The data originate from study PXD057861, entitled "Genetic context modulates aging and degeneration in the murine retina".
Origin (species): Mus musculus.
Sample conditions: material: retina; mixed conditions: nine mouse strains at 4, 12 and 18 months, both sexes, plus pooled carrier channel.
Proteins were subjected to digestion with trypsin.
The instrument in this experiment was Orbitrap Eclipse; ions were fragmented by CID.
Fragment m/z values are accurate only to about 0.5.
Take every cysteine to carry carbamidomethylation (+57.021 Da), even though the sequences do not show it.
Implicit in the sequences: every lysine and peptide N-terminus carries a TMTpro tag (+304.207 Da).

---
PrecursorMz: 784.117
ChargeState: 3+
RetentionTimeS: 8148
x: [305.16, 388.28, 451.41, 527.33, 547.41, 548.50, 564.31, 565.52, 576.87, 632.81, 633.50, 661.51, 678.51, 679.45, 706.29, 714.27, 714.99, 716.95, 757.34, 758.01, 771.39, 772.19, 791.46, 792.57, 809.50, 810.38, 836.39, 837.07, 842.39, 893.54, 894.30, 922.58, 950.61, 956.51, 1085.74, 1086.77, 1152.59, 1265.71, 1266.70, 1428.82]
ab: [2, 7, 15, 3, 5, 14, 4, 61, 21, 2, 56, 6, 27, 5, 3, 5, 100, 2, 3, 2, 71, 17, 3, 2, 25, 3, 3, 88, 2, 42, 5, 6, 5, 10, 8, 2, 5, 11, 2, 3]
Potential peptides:
  SSSIYNPVIYIMLNK - near certain, 99%
PTMs: only the fixed ones | Theoretical neutral mass: 2349.3263 Da | Share of listed intensity explained: 70% | Bond coverage: 11 of 14 | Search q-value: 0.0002 | Source protein: Rhodopsin (Rho, P15409) | Species: Mus musculus
Marked peaks:
451.41: y_1
527.33: b_7(2+)
547.41: y_2-18
548.50: y_2-17 or b_3-18
565.52: y_2
576.87: b_8(2+)
633.50: b_9(2+)
678.51: y_3
679.45: b_4
714.99: b_10(2+)
771.39: b_11(2+)
791.46: y_4-18
809.50: y_4
810.38: y_4 13C
842.39: b_5
922.58: y_5
950.61: b_14(2+)
956.51: b_6
1085.74: y_6
1086.77: y_6 13C
1152.59: b_8
1265.71: b_9
1266.70: b_9 13C
1428.82: b_10